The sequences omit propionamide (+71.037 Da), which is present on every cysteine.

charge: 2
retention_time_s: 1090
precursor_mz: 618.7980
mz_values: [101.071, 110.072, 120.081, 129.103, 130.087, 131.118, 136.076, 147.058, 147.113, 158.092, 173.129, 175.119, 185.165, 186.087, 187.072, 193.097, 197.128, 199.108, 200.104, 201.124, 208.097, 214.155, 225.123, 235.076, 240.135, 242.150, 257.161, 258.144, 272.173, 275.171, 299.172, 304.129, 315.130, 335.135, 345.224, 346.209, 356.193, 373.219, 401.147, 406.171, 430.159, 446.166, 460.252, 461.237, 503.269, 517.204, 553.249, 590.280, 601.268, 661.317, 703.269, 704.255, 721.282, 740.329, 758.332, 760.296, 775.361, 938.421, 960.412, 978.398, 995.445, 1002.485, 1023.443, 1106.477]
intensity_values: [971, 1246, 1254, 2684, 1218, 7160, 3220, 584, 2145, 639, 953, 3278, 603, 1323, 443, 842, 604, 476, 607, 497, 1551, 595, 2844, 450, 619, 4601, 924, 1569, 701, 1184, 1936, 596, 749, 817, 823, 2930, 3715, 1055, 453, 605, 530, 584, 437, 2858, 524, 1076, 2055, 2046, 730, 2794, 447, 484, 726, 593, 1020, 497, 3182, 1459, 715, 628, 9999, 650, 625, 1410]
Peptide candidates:
1. LQGYNAEDAQK 0.99
PTMs: none
Precursor error: +2.6 ppm
Matched intensity: 61%
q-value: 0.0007
Termini: one end was not made by the enzyme
Residues the ladder does not order: L1-Q2
Matched peaks: 101.071 = imm. Q | 129.103 = y1-H2O | 130.087 = y1-NH3 | 136.076 = imm. Y | 147.113 = y1 | 158.092 = int(QG-CO) | 186.087 = int(QG) | 187.072 = int(DA) | 200.104 = int(AQ) | 214.155 = a2 | 225.123 = b2-NH3 | 242.150 = b2 | 257.161 = y2-H2O | 258.144 = y2-NH3 | 275.171 = y2 | 299.172 = b3 | 315.130 = int(NAE) | 335.135 = int(GYN) | 346.209 = y3 | 406.171 = int(GYNA) | 430.159 = int(NAED) | 461.237 = y4 | 553.249 = y10-H2O 2+ | 590.280 = y5 | 661.317 = y6 | 775.361 = y7 | 938.421 = y8 | 995.445 = y9 | 1106.477 = y10-NH3

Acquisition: The digestion used trypsin. Which instrument? Q Exactive.